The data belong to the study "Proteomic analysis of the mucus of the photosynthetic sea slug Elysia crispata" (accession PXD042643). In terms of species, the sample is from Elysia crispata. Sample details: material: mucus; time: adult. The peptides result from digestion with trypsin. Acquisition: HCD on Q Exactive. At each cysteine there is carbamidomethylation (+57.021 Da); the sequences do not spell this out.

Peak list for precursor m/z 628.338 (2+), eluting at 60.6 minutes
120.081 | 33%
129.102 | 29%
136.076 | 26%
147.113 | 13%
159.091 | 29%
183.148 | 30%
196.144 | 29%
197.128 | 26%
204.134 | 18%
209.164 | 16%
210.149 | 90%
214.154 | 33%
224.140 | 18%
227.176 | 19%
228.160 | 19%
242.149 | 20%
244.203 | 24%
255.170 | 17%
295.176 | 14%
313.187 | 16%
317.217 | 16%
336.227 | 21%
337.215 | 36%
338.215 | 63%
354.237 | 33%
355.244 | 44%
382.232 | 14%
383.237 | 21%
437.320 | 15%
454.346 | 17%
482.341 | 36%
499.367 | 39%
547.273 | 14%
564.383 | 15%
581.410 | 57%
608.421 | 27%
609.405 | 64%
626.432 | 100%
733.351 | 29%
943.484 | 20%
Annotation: 129.102 -> y1-H2O | 147.113 -> y1 | 159.091 -> immonium W | 204.134 -> y2 | 214.154 -> a2 | 224.140 -> b2-H2O | 242.149 -> b2 | 295.176 -> b3-H2O | 313.187 -> b3 | 317.217 -> y3 | 547.273 -> y5 | 733.351 -> y6 | 943.484 -> y8
Peptide candidates:
1. QLAPIWDDLGK (prob. 99%)
Mods: none | Calculated monoisotopic mass: 1254.6608 Da | Residues whose order the peaks leave open: Q1-L2, P4-I5